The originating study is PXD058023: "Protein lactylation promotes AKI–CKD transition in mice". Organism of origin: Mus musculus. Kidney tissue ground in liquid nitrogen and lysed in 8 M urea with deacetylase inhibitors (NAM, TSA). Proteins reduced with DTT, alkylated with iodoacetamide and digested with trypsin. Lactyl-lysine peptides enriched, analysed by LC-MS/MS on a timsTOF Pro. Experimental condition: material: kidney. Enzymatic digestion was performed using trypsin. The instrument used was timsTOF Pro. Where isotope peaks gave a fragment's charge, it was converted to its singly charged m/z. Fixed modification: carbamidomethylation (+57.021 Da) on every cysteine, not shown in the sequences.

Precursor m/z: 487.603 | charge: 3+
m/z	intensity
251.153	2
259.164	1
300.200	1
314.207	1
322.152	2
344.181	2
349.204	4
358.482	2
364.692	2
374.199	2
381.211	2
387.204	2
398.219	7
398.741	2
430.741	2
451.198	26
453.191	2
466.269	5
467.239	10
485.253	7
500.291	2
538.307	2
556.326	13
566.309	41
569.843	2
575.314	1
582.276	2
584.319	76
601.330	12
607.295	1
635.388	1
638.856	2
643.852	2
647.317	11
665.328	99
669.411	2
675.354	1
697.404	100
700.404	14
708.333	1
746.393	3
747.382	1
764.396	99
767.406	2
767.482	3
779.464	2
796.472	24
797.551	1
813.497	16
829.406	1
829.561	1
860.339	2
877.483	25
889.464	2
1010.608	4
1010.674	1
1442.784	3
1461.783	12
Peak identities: b2+ 251.153, internal VK(+86.04) 314.207, y2+ 322.152, internal K(+86.04)E 344.181, b6++ 349.204, b3+ 398.219, b7++ 398.741, y3+ 451.198, precursor-CH4SO+++ 466.269, b4-H2O+ 467.239, b4+ 485.253, a5+ 556.326, b5-H2O+ 566.309, b5+ 584.319, y4-CH4SO+ 601.330, b10++ 643.852, y4-H2O+ 647.317, y4+ 665.328, a6+ 669.411, b6+ 697.404, y5-CH4SO+ 700.404, y5-H2O+ 746.393, y5+ 764.396, b7+ 796.472, y6+ 877.483, b8+ 1010.608
Candidates:
- HLFSVLVK(+86.04)EM(+15.99)R, probability 90%
Modifications: hydroxyisobutyrylation on K8 and oxidation on M10
Molecular formula: C66H109N17O18S
Theoretical neutral mass: 1459.7857 Da
Matched intensity: 88%
Backbone bonds with an ion: 9 of 10
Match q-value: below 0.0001
Protein match: Chitinase-like protein 3 (Chil3, O35744)
Residues the ladder does not order: H1-L2